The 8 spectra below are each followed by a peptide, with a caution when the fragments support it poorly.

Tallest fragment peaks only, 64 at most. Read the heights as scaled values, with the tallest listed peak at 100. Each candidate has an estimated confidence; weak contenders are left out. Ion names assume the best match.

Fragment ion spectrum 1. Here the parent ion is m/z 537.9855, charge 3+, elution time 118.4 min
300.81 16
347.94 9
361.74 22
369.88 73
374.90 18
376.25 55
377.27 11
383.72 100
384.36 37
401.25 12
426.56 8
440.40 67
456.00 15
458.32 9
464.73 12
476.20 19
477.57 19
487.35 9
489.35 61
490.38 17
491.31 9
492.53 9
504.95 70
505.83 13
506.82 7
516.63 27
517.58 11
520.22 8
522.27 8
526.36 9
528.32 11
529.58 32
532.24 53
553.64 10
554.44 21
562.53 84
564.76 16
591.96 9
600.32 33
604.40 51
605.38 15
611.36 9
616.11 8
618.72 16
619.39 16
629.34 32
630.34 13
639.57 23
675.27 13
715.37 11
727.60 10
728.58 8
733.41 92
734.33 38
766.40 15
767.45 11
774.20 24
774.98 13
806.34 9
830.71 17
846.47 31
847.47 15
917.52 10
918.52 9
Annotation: 376.25 = y(1) +K(tmt); 489.35 = y(2) +L; 604.40 = y(3) +D; 733.41 = y(4) +E; 846.47 = y(5) +I; 600.32 = y(8) 2+ +NTH; 528.32 = b(3) +(tmt)-ALN; 629.34 = b(4) +T; 766.40 = b(5) +H; 383.72 = b(5) 2+; 440.40 = b(6) 2+ +I; 504.95 = b(7) 2+ +E; 562.53 = b(8) 2+ +D; 715.37 = y(4)-H2O; 611.36 = b(4)-H2O; 532.24 = prec-H2O 3+; 377.27 = y(1) M+1; 490.38 = y(2) M+1; 605.38 = y(3) M+1; 630.34 = b(4) M+1; 734.33 = y(4) M+1; 847.47 = y(5) M+1
Top candidate: (tmt)-ALNTHIEDLK(tmt)
Posterior probability: 0.99
Competing matches: n/a
Mods: a TMT 6/10/11-plex tag on the N-terminus and a TMT 6/10/11-plex tag on K10 | Bond coverage: 8 of 9 | Measured neutral mass: 1610.935 Da

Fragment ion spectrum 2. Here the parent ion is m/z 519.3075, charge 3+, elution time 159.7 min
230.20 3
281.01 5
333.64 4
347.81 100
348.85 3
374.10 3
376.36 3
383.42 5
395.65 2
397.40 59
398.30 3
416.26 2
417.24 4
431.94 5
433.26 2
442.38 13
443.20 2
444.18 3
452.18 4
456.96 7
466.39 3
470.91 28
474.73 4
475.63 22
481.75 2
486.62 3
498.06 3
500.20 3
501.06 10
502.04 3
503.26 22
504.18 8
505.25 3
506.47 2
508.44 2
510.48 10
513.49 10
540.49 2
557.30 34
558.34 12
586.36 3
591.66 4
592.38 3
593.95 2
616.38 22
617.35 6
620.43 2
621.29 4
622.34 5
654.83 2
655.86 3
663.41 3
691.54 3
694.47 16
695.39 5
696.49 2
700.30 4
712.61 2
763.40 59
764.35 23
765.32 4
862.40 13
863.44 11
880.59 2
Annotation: 503.26 = y(4); 616.38 = y(5) +L; 763.40 = y(6) +F; 862.40 = y(7) +V; 694.47 = b(4); 347.81 = b(4) 2+; 397.40 = b(5) 2+ +V; 470.91 = b(6) 2+ +F; 655.86 = b(9) 2+ +LEQ; 691.54 = b(10) 2+ +A; 416.26 = a(2); 557.30 = b(3) or y(9) 2+; 513.49 = prec-H2O 3+; 504.18 = y(4) M+1; 617.35 = y(5) M+1; 695.39 = b(4) M+1; 764.35 = y(6) M+1
Top candidate: (tmt)-TILHVFLEQAR
Posterior probability: 0.99
Competing matches: n/a
Mods: a TMT 6/10/11-plex tag on the N-terminus | Bond coverage: 6 of 10 | Measured neutral mass: 1554.901 Da

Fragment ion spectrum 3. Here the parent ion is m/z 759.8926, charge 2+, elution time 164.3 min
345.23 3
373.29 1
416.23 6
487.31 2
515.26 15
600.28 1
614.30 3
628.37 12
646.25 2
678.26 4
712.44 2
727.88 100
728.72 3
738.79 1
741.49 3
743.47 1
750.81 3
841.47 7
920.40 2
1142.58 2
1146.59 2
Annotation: 373.29 = y(3) +VVR; 712.44 = y(6) +LPE; 841.47 = y(7) +E; 1142.58 = y(9) +WD; 678.26 = b(3) +(tmt)-M(ox)WD; 920.40 = b(5) +EL; 1146.59 = b(7) +PE; 750.81 = prec-H2O 2+
Top candidate: (tmt)-M(ox)WDELPEVVR
Posterior probability: 0.90
Competing matches: n/a
Mods: a TMT 6/10/11-plex tag on the N-terminus and oxidation on M1 | Bond coverage: 5 of 9 | Measured neutral mass: 1517.771 Da

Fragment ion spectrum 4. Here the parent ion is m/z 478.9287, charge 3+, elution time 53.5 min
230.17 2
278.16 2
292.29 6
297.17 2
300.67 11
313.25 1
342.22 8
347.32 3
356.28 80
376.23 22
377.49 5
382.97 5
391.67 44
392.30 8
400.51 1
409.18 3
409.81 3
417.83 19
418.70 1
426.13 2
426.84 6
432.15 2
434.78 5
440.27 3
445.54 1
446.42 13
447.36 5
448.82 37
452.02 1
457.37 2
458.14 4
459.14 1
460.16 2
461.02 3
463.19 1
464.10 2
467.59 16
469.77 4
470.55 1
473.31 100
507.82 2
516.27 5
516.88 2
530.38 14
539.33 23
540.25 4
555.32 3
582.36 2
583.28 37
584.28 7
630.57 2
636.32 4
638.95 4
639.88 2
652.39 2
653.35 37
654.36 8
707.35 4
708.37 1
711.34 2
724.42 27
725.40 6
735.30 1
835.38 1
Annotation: 376.23 = y(1) +K(tmt); 539.33 = y(2) +Y; 653.35 = y(3) +N; 724.42 = y(4) +A; 426.84 = y(5) 2+ +Q; 446.42 = b(2) +(tmt)-SE; 583.28 = b(3) +H; 292.29 = b(3) 2+; 711.34 = b(4) +Q; 356.28 = b(4) 2+; 391.67 = b(5) 2+ +A; 448.82 = b(6) 2+ +N; 530.38 = b(7) 2+ +Y; 636.32 = y(3)-NH3; 707.35 = y(4)-NH3; 417.83 = y(5)-H2O 2+; 555.32 = a(3); 473.31 = prec-H2O 3+; 447.36 = b(2) M+1; 540.25 = y(2) M+1; 584.28 = b(3) M+1; 654.36 = y(3) M+1; 708.37 = y(4)-NH3 M+1; 725.40 = y(4) M+1
Top candidate: (tmt)-SEHQANYK(tmt)
Posterior probability: 0.99
Competing matches: n/a
Mods: a TMT 6/10/11-plex tag on the N-terminus and a TMT 6/10/11-plex tag on K8 | Bond coverage: 6 of 7 | Measured neutral mass: 1433.764 Da

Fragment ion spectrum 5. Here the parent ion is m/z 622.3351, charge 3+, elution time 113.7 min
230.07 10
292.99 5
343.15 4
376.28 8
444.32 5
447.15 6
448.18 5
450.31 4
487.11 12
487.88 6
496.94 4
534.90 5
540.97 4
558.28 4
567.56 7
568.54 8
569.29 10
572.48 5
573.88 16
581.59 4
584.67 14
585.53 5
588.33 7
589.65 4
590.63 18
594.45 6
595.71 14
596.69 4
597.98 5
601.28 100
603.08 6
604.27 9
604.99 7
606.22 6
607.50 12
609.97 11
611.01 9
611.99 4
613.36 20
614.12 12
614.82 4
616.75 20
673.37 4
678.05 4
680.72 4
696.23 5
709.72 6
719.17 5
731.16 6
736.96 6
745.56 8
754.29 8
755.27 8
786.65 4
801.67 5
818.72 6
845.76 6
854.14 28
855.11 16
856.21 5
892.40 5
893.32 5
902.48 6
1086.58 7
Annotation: 376.28 = y(1) +K(tmt); 573.88 = y(8) 2+; 343.15 = b(1) +(tmt)-I; 604.27 = b(3) +FN; 745.56 = b(11) 2+; 616.75 = prec-H2O 3+
Top candidate: (tmt)-IFNDSTNIM(ox)HAK(tmt)
Posterior probability: 0.98
Competing matches: n/a
Mods: a TMT 6/10/11-plex tag on the N-terminus, oxidation on M9 and a TMT 6/10/11-plex tag on K12 | Bond coverage: 4 of 11 | Measured neutral mass: 1863.983 Da

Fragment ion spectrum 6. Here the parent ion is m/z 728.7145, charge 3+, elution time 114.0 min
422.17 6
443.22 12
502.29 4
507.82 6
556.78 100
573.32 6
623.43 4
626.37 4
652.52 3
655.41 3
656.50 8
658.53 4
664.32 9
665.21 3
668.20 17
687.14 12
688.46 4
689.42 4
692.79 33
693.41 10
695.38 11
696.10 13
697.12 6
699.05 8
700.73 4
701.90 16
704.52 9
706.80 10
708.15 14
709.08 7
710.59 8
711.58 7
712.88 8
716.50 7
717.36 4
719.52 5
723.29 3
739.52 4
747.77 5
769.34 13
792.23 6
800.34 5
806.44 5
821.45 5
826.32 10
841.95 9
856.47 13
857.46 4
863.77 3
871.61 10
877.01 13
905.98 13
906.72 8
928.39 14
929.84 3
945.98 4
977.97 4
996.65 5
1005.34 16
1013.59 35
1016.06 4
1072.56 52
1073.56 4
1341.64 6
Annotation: 502.29 = y(5); 573.32 = y(6) +A; 769.34 = y(8) +PV; 856.47 = y(9) +S; 1072.56 = y(11) +SE; 1341.64 = y(14) +PGD; 871.61 = y(17) 2+ +PFR; 928.39 = y(18) 2+ +N; 443.22 = b(2) +(tmt)-VN; 687.14 = b(4) +PF; 422.17 = b(5) 2+ +R; 556.78 = b(8) 2+ +PGD; 708.15 = b(11) 2+ +SES; 806.44 = b(13) 2+ +PV; 841.95 = b(14) 2+ +A; 905.98 = b(16) 2+ +AG; 1005.34 = b(18) 2+ +AQ; 826.32 = b(5)-NH3; 857.46 = y(9) M+1; 1073.56 = y(11) M+1
Top candidate: (tmt)-VNPFRPGDSESPVAAGAQR
Posterior probability: 0.99
Competing matches: n/a
Mods: a TMT 6/10/11-plex tag on the N-terminus | Bond coverage: 11 of 18 | Measured neutral mass: 2183.122 Da

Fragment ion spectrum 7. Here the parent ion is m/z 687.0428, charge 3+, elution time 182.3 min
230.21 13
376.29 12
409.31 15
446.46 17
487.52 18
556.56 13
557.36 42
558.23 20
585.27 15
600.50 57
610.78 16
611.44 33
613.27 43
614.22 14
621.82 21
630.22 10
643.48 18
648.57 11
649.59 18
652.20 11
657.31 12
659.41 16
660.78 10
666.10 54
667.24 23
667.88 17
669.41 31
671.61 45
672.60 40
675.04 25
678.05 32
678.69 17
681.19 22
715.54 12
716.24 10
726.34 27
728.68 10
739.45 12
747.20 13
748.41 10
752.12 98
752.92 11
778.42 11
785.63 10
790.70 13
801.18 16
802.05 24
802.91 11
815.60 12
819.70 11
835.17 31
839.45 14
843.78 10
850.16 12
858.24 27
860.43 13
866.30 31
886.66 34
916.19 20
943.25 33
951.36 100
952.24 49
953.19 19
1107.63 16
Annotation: 409.31 = y(3) +PHR; 613.27 = y(5) +GM(ox); 726.34 = y(6) +I; 839.45 = y(7) +I; 585.27 = y(10) 2+ +TDI; 815.60 = y(15) 2+; 778.42 = b(6); 1107.63 = b(9) +ITD; 610.78 = b(10) 2+ +I; 943.25 = b(16) 2+; 681.19 = prec-H2O 3+; 614.22 = y(5) M+1
Top candidate: (tmt)-LSAYGGITDIIIGM(ox)PHR
Posterior probability: 0.99
Competing matches: n/a
Mods: a TMT 6/10/11-plex tag on the N-terminus and oxidation on M14 | Bond coverage: 9 of 16 | Measured neutral mass: 2058.107 Da

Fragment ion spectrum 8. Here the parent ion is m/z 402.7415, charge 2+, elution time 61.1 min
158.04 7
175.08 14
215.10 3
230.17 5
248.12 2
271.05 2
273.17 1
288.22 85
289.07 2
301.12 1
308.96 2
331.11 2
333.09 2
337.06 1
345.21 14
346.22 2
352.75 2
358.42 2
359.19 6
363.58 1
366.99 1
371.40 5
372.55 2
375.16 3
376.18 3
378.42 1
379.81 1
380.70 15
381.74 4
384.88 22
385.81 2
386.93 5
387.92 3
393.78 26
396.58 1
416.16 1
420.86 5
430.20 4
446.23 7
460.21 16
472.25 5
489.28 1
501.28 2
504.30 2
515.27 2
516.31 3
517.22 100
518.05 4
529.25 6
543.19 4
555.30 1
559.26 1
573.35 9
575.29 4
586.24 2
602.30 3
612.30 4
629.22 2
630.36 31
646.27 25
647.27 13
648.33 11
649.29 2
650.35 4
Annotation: no ion series assigned
Top candidate: none found
Measured neutral mass: 803.468 Da

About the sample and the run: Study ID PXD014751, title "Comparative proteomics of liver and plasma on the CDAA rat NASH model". The biological source of the sample is Rattus norvegicus. Experimental condition: strain: Han Wistar (RjHan:WI); time: 12 weeks on diet; diet: CDAA and CSAA animals mixed in one TMT plex. Protease: trypsin. For these measurements the instrument was Orbitrap Fusion Lumos and fragmentation was done by CID. The fragment scans are low resolution (about ±0.5 m/z).